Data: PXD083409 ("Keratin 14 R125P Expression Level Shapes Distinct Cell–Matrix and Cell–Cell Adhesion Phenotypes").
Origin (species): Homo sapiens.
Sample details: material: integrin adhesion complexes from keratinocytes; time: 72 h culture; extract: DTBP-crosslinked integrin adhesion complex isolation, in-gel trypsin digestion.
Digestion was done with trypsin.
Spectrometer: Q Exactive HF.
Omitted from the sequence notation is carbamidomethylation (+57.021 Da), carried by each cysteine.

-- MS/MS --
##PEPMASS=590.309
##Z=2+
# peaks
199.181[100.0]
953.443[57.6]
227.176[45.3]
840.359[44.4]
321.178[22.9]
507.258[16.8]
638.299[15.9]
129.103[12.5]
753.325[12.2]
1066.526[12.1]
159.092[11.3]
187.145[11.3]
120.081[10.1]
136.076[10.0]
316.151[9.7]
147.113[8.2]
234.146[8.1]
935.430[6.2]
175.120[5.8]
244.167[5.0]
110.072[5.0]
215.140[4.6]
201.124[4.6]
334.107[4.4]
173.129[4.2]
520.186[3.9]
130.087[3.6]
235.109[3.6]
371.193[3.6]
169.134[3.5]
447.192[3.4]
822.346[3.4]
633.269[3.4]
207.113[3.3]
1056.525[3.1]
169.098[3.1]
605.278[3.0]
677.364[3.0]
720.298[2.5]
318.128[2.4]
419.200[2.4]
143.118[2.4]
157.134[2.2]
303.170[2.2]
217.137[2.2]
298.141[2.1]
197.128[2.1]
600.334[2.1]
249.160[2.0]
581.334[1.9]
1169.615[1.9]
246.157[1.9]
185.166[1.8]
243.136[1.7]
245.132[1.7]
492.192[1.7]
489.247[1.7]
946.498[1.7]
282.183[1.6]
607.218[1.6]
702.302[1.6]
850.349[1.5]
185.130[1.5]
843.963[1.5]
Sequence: LLLSDMWSSK
Estimated confidence: very strong, 99%
Not ruled out: -
Modified residues: none
Calculated monoisotopic mass: 1178.6005 Da
Explained intensity: 78%
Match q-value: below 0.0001
Order not fixed by the main ion series: none
Ions assigned: 147.11 is y1 | 234.15 is y2 | 321.18 is y3 | 507.26 is y4 | 638.30 is y5 | 753.33 is y6 | 840.36 is y7 | 953.44 is y8 | 1066.53 is y9 | 227.18 is b2 | 129.10 is y1-H2O | 130.09 is y1-NH3 | 303.17 is y3-H2O | 489.25 is y4-H2O | 822.35 is y7-H2O | 935.43 is y8-H2O | 199.18 is a2 | 173.13 is int LS-CO | 201.12 is int LS | 298.14 is int LSD-H2O | 316.15 is int LSD | 318.13 is int MW | 334.11 is int SDM | 447.19 is int LSDM | 492.19 is int MWSS | 520.19 is int SDMW | 159.09 is Imm-W